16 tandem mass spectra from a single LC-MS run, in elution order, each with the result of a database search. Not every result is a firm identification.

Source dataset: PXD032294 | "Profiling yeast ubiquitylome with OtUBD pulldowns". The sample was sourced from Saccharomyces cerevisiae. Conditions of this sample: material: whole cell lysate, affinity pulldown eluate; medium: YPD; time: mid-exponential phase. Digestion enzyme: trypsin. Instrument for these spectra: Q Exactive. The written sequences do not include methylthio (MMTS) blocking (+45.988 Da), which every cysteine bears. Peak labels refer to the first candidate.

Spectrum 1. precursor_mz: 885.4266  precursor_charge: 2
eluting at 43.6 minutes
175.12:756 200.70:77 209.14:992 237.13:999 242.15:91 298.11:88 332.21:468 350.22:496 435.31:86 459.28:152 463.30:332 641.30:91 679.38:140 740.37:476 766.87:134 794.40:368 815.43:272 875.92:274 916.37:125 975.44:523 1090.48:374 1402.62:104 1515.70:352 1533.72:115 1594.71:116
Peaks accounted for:
* 175.12 = y1
* 459.28 = y3
* 975.44 = y7
* 1090.48 = y8
* 766.87 = y12²⁺
* 237.13 = b2
* 350.22 = b3
* 463.30 = b4
* 679.38 = b6
* 794.40 = b7
* 1402.62 = y11-NH3
* 1515.70 = y12-NH3
* 332.21 = b3-H2O
* 209.14 = a2
* 875.92 = p-H2O²⁺
Proposed peptides:
#1 HVIITDDEEEEQRR picked at isotope +1 | 0.99

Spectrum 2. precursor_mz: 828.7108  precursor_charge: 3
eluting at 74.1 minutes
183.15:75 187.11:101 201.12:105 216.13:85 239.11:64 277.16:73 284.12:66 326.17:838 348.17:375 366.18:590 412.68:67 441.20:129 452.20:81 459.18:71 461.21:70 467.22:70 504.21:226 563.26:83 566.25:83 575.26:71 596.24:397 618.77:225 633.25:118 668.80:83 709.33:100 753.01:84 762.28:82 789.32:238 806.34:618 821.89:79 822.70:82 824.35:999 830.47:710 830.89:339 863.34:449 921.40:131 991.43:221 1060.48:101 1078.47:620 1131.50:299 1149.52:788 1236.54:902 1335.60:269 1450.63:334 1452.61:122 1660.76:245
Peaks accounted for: no ion series assigned
Proposed peptides: none found

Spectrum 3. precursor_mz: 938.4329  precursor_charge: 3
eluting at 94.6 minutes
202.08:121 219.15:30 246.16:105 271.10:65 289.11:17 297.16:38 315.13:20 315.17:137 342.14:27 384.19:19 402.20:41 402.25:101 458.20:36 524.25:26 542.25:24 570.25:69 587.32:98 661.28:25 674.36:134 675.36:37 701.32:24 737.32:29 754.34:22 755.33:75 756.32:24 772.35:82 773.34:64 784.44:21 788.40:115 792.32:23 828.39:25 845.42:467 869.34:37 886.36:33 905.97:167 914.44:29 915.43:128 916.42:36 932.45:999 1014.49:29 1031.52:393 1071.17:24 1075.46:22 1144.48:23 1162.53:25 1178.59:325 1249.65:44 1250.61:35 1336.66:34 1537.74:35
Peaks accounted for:
* 246.16 = y2
* 402.25 = y4
* 587.32 = y6
* 674.36 = y7
* 788.40 = y8
* 845.42 = y9
* 932.45 = y10
* 1031.52 = y11
* 1178.59 = y12
* 1336.66 = y14
* 1537.74 = y16
* 202.08 = b2
* 315.17 = b3
* 402.20 = b4
* 701.32 = b7
* 772.35 = b8
* 1075.46 = b11
* 828.39 = y9-NH3
* 914.44 = y10-H2O
* 915.43 = y10-NH3
* 1014.49 = y11-NH3
* 297.16 = b3-H2O
* 384.19 = b4-H2O
* 570.25 = b6-NH3
* 754.34 = b8-H2O
* 755.33 = b8-NH3
* 886.36 = b9-NH3
* 1144.48 = b12-H2O
Proposed peptides:
#1 NSISNANAMN[Deamidated]GSISNSAFVSGNSGQGVAR picked at isotope +1 | 0.85
#2 anything else | 0.15

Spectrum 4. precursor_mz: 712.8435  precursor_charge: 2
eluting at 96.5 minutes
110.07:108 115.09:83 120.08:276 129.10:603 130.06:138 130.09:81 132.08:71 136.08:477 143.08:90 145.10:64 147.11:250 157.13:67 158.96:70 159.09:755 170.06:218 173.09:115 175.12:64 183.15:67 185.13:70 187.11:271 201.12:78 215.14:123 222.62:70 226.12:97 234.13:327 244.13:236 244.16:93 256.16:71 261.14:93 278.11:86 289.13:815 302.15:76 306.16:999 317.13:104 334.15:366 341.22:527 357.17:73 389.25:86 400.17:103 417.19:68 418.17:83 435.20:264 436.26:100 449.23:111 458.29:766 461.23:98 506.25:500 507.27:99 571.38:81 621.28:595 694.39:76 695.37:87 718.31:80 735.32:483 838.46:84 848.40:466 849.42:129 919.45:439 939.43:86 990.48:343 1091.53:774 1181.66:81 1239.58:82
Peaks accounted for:
* 147.11 = y1
* 449.23 = y4
* 506.25 = y5
* 621.28 = y6
* 735.32 = y7
* 848.40 = y8
* 990.48 = y10
* 1091.53 = y11
* 334.15 = b2
* 435.20 = b3
* 129.10 = y1-H2O
* 130.09 = y1-NH3
* 244.13 = y2-NH3
* 417.19 = b3-H2O
* 306.16 = a2
* 115.09 = int(AA-CO)
* 143.08 = int(AA)
* 145.10 = int(TA-CO)
* 157.13 = int(AL-CO)
* 173.09 = int(TA)
* 185.13 = int(AL)
* 256.16 = int(AAL)
* 120.08 = imm F
* 159.09 = imm W
Proposed peptides:
#1 WFTAALNN[Deamidated]GSTNK | 0.99

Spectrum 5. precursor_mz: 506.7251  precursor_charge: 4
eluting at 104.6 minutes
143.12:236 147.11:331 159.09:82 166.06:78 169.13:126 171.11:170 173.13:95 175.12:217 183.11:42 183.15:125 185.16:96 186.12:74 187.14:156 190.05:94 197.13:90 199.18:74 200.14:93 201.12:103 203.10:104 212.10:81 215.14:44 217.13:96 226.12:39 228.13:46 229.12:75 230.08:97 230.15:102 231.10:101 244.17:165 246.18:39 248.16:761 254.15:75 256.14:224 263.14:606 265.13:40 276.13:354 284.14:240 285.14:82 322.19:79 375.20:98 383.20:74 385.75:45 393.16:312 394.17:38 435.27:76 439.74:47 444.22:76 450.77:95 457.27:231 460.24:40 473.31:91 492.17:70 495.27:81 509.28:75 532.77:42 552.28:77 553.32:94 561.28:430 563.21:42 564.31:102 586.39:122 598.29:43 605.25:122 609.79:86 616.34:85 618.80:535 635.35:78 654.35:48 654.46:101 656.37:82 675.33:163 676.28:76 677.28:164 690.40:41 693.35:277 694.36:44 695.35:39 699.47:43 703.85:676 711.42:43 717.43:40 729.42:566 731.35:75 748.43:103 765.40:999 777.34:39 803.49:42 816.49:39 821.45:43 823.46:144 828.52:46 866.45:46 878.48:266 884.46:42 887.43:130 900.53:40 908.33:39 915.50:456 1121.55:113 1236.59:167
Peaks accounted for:
* 147.11 = y1
* 393.16 = y3
* 677.28 = y5
* 887.43 = y7
* 444.22 = y7²⁺
* 605.25 = b5
* 676.28 = b6
* 777.34 = b7
Proposed peptides:
#1 ICRGEATEDNPLFHPCK picked at isotope +2 | 0.55
#2 anything else | 0.45

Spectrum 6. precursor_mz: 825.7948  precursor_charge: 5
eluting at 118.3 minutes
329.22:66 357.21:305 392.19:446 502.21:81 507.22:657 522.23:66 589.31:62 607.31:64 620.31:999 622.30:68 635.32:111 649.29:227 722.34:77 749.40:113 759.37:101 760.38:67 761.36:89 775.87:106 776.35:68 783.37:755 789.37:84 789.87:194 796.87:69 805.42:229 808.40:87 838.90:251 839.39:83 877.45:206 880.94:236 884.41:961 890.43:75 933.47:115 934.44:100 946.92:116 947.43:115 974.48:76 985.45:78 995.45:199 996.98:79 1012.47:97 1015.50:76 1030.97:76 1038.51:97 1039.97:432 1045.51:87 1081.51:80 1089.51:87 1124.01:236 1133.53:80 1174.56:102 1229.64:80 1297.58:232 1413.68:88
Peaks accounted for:
* 392.19 = y3
* 507.22 = y4
* 620.31 = y5
* 783.37 = y6
* 884.41 = y7
* 1012.47 = y8
* 1413.68 = y13
* 775.87 = y14²⁺
* 880.94 = y16²⁺
* 357.21 = b4
* 607.31 = b6
* 722.34 = b7
* 789.37 = b14²⁺
* 838.90 = b15²⁺
* 1039.97 = b19²⁺
* 1089.51 = b20²⁺
* 995.45 = y8-NH3
* 1030.97 = b19-H2O²⁺
* 1124.01 = b21-H2O²⁺
* 329.22 = a4
* 789.87 = b14²⁺ M+1
Proposed peptides:
#1 SVAVYSDPDKYSQHVTDADVSVPLHGTTAAQTYLDMNK picked at isotope +1 | 0.80
#2 anything else | 0.20

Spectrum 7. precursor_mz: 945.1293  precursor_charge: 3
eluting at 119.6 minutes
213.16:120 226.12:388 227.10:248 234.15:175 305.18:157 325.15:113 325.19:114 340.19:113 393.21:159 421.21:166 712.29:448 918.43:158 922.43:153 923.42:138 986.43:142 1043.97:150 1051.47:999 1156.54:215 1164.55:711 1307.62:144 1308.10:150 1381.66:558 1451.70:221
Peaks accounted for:
* 1156.54 = y11
* 1381.66 = y13
* 421.21 = b4
* 1451.70 = b13
* 1308.10 = b24²⁺
* 1307.62 = y24-H2O²⁺
* 393.21 = a4
* 325.19 = int(VPQ)
Proposed peptides:
#1 ISGYISTDKYSHVPQVCYGSALQAAK picked at isotope +1 | 0.60
#2 anything else | 0.40

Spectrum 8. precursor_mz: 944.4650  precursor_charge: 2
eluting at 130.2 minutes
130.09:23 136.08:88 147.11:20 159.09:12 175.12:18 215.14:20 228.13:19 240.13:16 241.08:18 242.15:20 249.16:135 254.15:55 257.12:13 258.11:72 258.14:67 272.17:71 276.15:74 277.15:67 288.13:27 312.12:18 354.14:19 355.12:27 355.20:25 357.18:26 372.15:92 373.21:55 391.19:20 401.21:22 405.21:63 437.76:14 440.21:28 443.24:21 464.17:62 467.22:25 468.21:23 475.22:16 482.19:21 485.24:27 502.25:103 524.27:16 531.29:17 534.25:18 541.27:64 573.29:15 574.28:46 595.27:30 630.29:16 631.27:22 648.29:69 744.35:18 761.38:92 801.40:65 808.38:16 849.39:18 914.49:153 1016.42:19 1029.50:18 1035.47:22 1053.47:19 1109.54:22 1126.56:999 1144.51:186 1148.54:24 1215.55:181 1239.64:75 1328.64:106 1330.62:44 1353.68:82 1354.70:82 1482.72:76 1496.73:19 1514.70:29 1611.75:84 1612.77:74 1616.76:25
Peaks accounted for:
* 175.12 = y1
* 272.17 = y2
* 443.24 = y4
* 574.28 = y5
* 801.40 = y7
* 914.49 = y8
* 1029.50 = y9
* 1126.56 = y10
* 1239.64 = y11
* 1353.68 = y12
* 1482.72 = y13
* 277.15 = b2
* 405.21 = b3
* 534.25 = b4
* 648.29 = b5
* 761.38 = b6
* 1109.54 = y10-NH3
* 630.29 = b5-H2O
* 631.27 = b5-NH3
* 744.35 = b6-NH3
* 249.16 = a2
* 228.13 = int(NI)
* 242.15 = int(IQ)
* 258.11 = int(QE)
* 354.14 = int(QEN-H2O)
* 357.18 = int(ENI)
* 372.15 = int(QEN)
* 440.21 = int(NIPD)
* 485.24 = int(IQEN)
* 136.08 = imm Y
* 1354.70 = y12 M+1
Proposed peptides:
#1 YIQENIPDLNIMGNPR picked at isotope +1 | 0.90

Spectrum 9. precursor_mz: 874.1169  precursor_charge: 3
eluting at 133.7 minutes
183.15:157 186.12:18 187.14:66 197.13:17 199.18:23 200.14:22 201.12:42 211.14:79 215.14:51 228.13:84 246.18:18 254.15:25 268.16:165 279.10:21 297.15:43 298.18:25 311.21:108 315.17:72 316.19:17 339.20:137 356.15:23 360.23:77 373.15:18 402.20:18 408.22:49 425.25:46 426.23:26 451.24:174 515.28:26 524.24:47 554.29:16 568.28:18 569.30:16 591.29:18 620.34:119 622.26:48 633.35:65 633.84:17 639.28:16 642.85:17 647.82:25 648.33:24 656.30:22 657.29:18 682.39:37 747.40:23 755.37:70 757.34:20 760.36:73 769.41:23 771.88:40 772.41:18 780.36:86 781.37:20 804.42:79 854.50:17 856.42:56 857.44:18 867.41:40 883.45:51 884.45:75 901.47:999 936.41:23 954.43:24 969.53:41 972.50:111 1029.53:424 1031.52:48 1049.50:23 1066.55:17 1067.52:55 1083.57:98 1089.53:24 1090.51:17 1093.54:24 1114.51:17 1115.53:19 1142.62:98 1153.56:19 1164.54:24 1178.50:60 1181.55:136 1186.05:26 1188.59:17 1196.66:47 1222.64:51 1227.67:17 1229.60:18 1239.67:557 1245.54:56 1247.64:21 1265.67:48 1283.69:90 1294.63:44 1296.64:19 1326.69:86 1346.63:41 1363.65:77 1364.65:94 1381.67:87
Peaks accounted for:
* 246.18 = y2
* 360.23 = y3
* 633.35 = y6
* 747.40 = y7
* 804.42 = y8
* 901.47 = y9
* 451.24 = y9²⁺
* 972.50 = y10
* 1029.53 = y11
* 1142.62 = y12
* 1239.67 = y13
* 620.34 = y13²⁺
* 1326.69 = y14
* 1089.53 = y22²⁺
* 780.36 = b7
* 867.41 = b8
* 954.43 = b9
* 1067.52 = b10
* 1181.55 = b11
* 591.29 = b11²⁺
* 1294.63 = b12
* 647.82 = b12²⁺
* 1381.67 = b13
* 883.45 = y9-H2O
* 884.45 = y9-NH3
* 1222.64 = y13-NH3
* 425.25 = b4-H2O
* 426.23 = b4-NH3
* 569.30 = b6-H3PO4
* 682.39 = b7-H3PO4
* 769.41 = b8-H3PO4
* 936.41 = b9-H2O
* 969.53 = b10-H3PO4
* 1049.50 = b10-H2O
* 1083.57 = b11-H3PO4
* 1164.54 = b11-NH3
* 1196.66 = b12-H3PO4
* 1283.69 = b13-H3PO4
* 1363.65 = b13-H2O
* 1364.65 = b13-NH3
* 1153.56 = a11
* 183.15 = int(PL-CO)
* 200.14 = int(LN-CO)
* 201.12 = int(SI)
* 211.14 = int(PL)
* 228.13 = int(LN)
* 268.16 = int(PLG)
* 297.15 = int(NSI-H2O)
* 298.18 = int(LSP)
* 315.17 = int(NSI)
* 339.20 = int(PLGA)
* 356.15 = int(PGNS)
* 402.20 = int(SSLN)
Proposed peptides:
#1 KNSIS[Phospho]GLSSLNLSPLGAPGNSSVNVK | 0.65
#2 KNS[Phospho]ISGLSSLNLSPLGAPGNSSVNVK | 0.30
Localization is not certain.

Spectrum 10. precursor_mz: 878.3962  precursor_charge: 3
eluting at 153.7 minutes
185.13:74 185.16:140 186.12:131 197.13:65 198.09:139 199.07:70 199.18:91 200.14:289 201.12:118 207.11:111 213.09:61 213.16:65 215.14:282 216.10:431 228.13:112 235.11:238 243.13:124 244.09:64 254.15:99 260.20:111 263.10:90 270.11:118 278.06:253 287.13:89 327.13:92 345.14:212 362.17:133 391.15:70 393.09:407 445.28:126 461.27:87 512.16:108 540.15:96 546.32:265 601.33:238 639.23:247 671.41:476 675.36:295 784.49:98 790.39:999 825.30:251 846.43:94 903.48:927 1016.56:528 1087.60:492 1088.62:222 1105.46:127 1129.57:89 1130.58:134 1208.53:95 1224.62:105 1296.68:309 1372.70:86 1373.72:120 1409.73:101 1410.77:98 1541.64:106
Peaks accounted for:
* 260.20 = y2
* 445.28 = y4
* 546.32 = y5
* 675.36 = y6
* 790.39 = y7
* 903.48 = y8
* 1016.56 = y9
* 1087.60 = y10
* 278.06 = b2
* 393.09 = b3
* 540.15 = b4
* 639.23 = b5
* 825.30 = b6
* 512.16 = a4
* 185.13 = int(AL)
* 207.11 = int(YA-CO)
* 213.09 = int(PD)
* 216.10 = int(QD-CO)
* 235.11 = int(YA)
* 244.09 = int(QD)
* 263.10 = int(DF)
* 270.11 = int(GPD)
* 287.13 = int(TGQ)
* 362.17 = int(DFV)
* 461.27 = int(YALI)
Proposed peptides:
#1 CQDFVWGPDSNSYALIDETGQIK picked at isotope +1 | 0.98

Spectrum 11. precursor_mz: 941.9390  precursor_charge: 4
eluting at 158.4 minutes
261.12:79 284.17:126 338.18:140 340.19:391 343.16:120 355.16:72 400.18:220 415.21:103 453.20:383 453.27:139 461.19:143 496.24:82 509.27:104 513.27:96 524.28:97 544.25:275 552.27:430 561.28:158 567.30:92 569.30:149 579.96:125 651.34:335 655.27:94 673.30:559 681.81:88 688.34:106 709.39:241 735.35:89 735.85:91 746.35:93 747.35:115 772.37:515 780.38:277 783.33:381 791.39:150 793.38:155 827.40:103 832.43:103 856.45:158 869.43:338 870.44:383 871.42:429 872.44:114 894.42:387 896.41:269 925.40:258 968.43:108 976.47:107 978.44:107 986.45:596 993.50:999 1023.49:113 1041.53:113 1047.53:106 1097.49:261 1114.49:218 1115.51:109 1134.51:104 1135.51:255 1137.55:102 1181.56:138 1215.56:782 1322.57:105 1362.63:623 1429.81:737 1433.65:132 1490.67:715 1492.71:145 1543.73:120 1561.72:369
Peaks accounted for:
* 284.17 = y2
* 415.21 = y3
* 544.25 = y4
* 673.30 = y5
* 772.37 = y6
* 871.42 = y7
* 986.45 = y8
* 1114.49 = y9
* 1215.56 = y10
* 1362.63 = y11
* 681.81 = y11²⁺
* 1433.65 = y12
* 1490.67 = y13
* 1561.72 = y14
* 338.18 = b3
* 453.20 = b4
* 552.27 = b5
* 651.34 = b6
* 780.38 = b7
* 894.42 = b8
* 993.50 = b9
* 791.39 = b14²⁺
* 869.43 = b16²⁺
* 579.96 = b16³⁺
* 655.27 = y5-H2O
* 968.43 = y8-H2O
* 1097.49 = y9-NH3
* 1543.73 = y14-H2O
* 976.47 = b9-NH3
* 978.44 = b18-H2O²⁺
* 524.28 = a5
* 343.16 = int(VEN)
* 461.19 = int(PTCL)
Proposed peptides:
#1 SLHDVVENVKPTCLVGCSTQAGAFTQDVVEEMHK picked at isotope +1 | 0.98

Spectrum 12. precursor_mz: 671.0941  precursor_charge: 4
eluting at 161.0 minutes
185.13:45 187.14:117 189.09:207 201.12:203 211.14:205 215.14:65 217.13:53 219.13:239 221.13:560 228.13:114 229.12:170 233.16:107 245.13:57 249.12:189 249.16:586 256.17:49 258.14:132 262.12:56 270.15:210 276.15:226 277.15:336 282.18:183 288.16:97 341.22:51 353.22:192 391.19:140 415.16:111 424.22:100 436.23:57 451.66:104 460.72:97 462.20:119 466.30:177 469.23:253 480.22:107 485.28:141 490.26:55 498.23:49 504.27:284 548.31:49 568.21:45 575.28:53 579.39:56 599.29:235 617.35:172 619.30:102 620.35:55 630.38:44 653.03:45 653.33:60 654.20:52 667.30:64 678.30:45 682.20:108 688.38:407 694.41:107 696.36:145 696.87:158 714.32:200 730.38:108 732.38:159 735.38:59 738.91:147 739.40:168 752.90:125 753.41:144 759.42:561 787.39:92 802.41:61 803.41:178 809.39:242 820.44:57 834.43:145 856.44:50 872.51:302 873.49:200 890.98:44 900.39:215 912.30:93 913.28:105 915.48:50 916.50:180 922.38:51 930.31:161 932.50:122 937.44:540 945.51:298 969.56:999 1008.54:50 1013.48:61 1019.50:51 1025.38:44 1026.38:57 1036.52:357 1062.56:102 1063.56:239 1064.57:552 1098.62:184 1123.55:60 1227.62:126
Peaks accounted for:
* 436.23 = y3
* 599.29 = y4
* 714.32 = y5
* 900.39 = y6
* 1013.48 = y7
* 730.38 = b6
* 696.36 = b11²⁺
* 752.90 = b12²⁺
* 834.43 = b13²⁺
* 890.98 = b14²⁺
* 498.23 = y7-H2O²⁺
* 696.87 = b11²⁺ M+1
* 753.41 = b12²⁺ M+1
Proposed peptides:
#1 FRPTIDRPFFNIYLWDYFNR picked at isotope +1 | 0.90

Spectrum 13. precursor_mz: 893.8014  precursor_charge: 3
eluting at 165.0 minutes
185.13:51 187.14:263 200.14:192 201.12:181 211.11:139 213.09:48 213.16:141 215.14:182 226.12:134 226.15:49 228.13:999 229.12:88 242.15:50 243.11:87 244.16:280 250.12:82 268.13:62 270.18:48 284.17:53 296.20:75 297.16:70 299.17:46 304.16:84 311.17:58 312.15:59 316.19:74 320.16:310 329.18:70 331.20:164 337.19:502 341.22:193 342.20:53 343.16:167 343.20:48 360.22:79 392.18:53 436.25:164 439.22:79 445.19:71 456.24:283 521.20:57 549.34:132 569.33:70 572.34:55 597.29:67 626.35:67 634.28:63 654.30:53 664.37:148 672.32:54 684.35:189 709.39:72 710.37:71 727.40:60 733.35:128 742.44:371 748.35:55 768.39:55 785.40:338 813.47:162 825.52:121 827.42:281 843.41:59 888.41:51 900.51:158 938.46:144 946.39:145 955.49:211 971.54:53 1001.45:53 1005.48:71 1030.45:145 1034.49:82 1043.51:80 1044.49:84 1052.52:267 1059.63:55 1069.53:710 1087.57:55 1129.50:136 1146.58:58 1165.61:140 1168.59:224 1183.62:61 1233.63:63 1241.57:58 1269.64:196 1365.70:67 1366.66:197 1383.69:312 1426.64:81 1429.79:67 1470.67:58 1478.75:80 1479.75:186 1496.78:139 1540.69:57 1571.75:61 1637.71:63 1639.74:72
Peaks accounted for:
* 337.19 = y2
* 436.25 = y3
* 549.34 = y4
* 664.37 = y5
* 827.42 = y6
* 955.49 = y7
* 1069.53 = y8
* 1168.59 = y9
* 1269.64 = y10
* 1383.69 = y11
* 1496.78 = y12
* 228.13 = b2
* 341.22 = b3
* 456.24 = b4
* 569.33 = b5
* 684.35 = b6
* 785.40 = b7
* 1183.62 = b11
* 320.16 = y2-NH3
* 938.46 = y7-NH3
* 1366.66 = y11-NH3
* 1478.75 = y12-H2O
* 1479.75 = y12-NH3
* 211.11 = b2-NH3
* 439.22 = b4-NH3
* 768.39 = b7-NH3
* 1052.52 = b10-H2O
* 1165.61 = b11-H2O
* 200.14 = a2
* 201.12 = int(SI)
* 213.16 = int(LV)
* 229.12 = int(ID)
* 243.11 = int(NQ)
* 311.17 = int(LNT-H2O)
* 329.18 = int(LNT)
* 342.20 = int(IDL)
* 343.16 = int(NID)
* 392.18 = int(YDL)
* 445.19 = int(DLDT)
* 521.20 = int(NQYD)
* 626.35 = int(PTSILN)
Proposed peptides:
#1 LNIDLDTPTSILNTVNQYDLVW[Trp->Kynurenin]K | 0.90

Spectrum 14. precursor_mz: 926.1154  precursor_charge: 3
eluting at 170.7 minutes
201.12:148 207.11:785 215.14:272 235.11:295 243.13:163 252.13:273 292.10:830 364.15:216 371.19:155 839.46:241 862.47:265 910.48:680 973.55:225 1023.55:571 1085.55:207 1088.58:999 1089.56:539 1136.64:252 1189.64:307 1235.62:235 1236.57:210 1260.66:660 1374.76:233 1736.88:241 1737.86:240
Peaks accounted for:
* 973.55 = y8
* 1088.58 = y9
* 1260.66 = y11
* 1736.88 = y15
* 292.10 = b3
* 364.15 = int(DTF)
* 371.19 = int(LEQ)
Proposed peptides:
#1 SGM[Oxidation]LEQCLIDTFLATDVELLKDEK picked at isotope +3 | 0.75
#2 SGM[Oxidation]LEQ[Deamidated]CLIDTFLATDVELLKDEK picked at isotope +2 | 0.15
Deamidation and a 13C precursor both add about 1 Da.

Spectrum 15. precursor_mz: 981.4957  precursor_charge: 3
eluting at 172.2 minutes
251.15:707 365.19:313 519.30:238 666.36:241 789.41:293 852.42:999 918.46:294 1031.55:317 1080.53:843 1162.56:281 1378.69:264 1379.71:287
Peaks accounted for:
* 519.30 = y4
* 666.36 = y5
* 852.42 = y7
* 1080.53 = y9
* 1378.69 = y12
* 251.15 = b2
* 365.19 = b3
* 789.41 = b7
* 918.46 = b8
* 1031.55 = b9
Proposed peptides:
#1 LHNPEVVELMSNSIANLVEGEFMQLK picked at isotope +1 | 0.65
#2 LHNPEVVELMSN[Deamidated]SIANLVEGEFMQLK | 0.25
Deamidation and a 13C precursor both add about 1 Da.

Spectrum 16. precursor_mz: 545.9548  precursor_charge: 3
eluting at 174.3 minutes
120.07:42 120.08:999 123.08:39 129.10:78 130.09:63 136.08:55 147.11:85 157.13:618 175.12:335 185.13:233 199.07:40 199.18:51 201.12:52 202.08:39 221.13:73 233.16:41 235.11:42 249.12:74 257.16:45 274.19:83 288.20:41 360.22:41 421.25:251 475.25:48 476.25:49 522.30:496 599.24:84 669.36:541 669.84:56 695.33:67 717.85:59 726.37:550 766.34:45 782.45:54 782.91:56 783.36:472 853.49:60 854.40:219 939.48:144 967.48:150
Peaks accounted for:
* 175.12 = y1
* 274.19 = y2
* 421.25 = y3
* 522.30 = y4
* 669.36 = y5
* 782.45 = y6
* 853.49 = y7
* 726.37 = y12²⁺
* 782.91 = y13²⁺
* 185.13 = b2
* 783.36 = b7
* 854.40 = b8
* 967.48 = b9
* 257.16 = y2-NH3
* 717.85 = y12-NH3²⁺
* 766.34 = b7-NH3
* 157.13 = a2
* 939.48 = a9
* 201.12 = int(SL)
* 202.08 = int(NS)
* 221.13 = int(FT-CO)
* 249.12 = int(FT)
* 120.08 = imm F
Proposed peptides:
#1 ALNSLFDALFTFVR and a sodium ion in place of a proton (+21.982 Da), position not fixed by the fragments | 0.90